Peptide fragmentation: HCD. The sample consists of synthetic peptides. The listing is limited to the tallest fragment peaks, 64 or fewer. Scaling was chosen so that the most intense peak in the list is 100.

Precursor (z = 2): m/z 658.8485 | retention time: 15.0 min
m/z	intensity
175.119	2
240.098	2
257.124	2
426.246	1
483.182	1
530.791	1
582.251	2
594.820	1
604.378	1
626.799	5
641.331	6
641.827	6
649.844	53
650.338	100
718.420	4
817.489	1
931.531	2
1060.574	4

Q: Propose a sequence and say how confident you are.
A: QQENVNSTLKR
Probability correct: 99%

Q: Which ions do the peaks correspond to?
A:
mz,ion
175.119,y1
240.098,b2-NH3
257.124,b2
483.182,b4-NH3
530.791,y9++
582.251,b5-NH3
594.820,y10++
604.378,y5
649.844,precursor-H2O++
650.338,precursor-NH3++
718.420,y6
817.489,y7
931.531,y8
1060.574,y9

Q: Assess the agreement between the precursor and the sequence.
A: Expected m/z 658.8495; deviation -1.5 ppm.

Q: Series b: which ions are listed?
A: b2.

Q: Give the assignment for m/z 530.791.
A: It is y9++ at m/z 530.791: the last 9 residues (ENVNSTLKR), charge 2+.

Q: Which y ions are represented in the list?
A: y1, y5, y6, y7, y8, y9 and y10.